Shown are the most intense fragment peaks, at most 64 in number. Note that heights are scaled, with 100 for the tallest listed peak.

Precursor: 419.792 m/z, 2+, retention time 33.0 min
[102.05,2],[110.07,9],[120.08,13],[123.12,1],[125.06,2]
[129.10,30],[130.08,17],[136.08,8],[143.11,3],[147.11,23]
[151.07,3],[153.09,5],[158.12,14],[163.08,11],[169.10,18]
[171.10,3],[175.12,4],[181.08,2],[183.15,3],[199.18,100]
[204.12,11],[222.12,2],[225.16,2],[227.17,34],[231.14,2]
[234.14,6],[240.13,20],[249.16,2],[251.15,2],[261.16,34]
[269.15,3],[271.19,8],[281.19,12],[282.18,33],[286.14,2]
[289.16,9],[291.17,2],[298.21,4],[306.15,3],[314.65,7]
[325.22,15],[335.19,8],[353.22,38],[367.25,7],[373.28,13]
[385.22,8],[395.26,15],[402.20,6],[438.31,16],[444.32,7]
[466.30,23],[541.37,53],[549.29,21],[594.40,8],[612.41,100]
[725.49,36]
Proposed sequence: IIAPALIK (prob. 99%)
Modifications: none
Chemical formula: C41H75N9O9
Calculated mass: 837.5688 Da
Share of listed intensity explained: 68%
Cleavages seen: 6 of 7
Termini: one end was not made by the enzyme
Order not fixed by the main ion series: none
Labelled peaks: 147.11 is y1, 373.28 is y3, 444.32 is y4, 541.37 is y5, 271.19 is y5++, 612.41 is y6, 725.49 is y7, 227.17 is b2, 298.21 is b3, 395.26 is b4, 466.30 is b5, 129.10 is y1-H2O, 199.18 is a2, 438.31 is a5, 169.10 is internal-AP, 240.13 is internal-APA, 282.18 is internal-IAP, 353.22 is internal-IAPA

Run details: Cleavage enzyme: trypsin.